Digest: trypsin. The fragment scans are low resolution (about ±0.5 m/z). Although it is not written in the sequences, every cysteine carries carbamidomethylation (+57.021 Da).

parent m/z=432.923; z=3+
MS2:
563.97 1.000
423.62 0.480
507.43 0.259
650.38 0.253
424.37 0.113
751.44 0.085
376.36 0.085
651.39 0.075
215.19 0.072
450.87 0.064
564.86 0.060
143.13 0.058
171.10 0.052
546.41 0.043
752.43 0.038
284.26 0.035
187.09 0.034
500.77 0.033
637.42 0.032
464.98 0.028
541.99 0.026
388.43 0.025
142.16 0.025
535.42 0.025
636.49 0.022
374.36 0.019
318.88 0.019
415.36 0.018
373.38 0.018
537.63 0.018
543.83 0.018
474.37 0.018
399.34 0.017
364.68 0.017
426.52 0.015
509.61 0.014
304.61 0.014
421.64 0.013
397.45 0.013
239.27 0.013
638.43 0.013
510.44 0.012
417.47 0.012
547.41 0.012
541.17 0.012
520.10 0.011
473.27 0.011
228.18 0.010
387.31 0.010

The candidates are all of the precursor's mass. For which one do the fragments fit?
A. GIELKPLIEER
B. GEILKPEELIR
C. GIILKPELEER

Option C. Totals of matched b and y ions: 8 for A, 3 for B and 10 for C.

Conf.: secure
Matched peaks: {"a2": 143.13, "b2": 171.10, "b3": 284.26, "b7^2 or y9^3": 376.36, "b8-H2O^2": 423.62, "y7^2": 450.87, "y8^2 or b5-H2O": 507.43, "y4": 546.41, "y4 13C": 547.41, "y9^2": 563.97, "b7": 751.44, "b7 13C": 752.43}